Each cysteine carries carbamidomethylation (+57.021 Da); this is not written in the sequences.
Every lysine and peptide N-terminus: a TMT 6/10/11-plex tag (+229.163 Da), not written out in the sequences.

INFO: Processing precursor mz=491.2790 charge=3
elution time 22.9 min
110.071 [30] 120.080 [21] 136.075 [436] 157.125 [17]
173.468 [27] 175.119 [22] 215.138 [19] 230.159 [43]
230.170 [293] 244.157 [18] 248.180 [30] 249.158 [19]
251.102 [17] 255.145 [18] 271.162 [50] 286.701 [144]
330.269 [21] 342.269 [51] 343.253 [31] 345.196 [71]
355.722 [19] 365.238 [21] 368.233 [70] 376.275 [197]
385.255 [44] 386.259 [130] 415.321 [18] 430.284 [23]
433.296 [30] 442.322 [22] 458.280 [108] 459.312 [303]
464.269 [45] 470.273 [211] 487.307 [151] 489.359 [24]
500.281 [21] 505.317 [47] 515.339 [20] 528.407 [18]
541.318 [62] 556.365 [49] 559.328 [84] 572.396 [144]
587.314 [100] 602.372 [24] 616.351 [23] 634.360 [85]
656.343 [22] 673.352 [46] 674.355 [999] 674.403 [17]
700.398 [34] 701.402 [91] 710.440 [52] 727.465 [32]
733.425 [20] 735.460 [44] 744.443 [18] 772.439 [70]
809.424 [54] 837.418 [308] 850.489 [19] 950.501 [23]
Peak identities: 175.119: y1, 385.255: y3, 500.281: y4, 587.314: y5, 700.398: y6, 343.253: b1, 515.339: b3, 701.402: b5, 772.439: b6, 255.145: y2-17, 368.233: y3-17, 744.443: a6, 230.170: cleaved tag
Plausible peptides:
* IATEGALSDLPR | strong, 90%
Molecular formula: C61[13C]4H111N16[15N]O21 | Explained intensity: 16% | Backbone bonds with an ion: 8 of 11 | Source protein: Serine-type endopeptidase-like protein (CTHT_0008160, G0RZZ4) | Residues the ladder does not order: A2-T3, E4-G5, L10-P11

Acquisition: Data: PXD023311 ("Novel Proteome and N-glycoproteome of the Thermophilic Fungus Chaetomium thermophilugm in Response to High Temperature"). Organism: Thermochaetoides thermophila. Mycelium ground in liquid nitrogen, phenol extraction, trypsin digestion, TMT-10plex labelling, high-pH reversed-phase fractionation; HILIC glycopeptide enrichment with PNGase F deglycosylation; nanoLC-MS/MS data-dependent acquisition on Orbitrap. Sample details: strain: CGMCC 3.17990; material: mycelium; medium: CCM medium; time: 3 days growth; temperature: 30, 50 and 55 °C mixed in one TMT set; fraction: 16. Protease for the digest: trypsin. Instrument = Q Exactive Plus; fragmentation = HCD.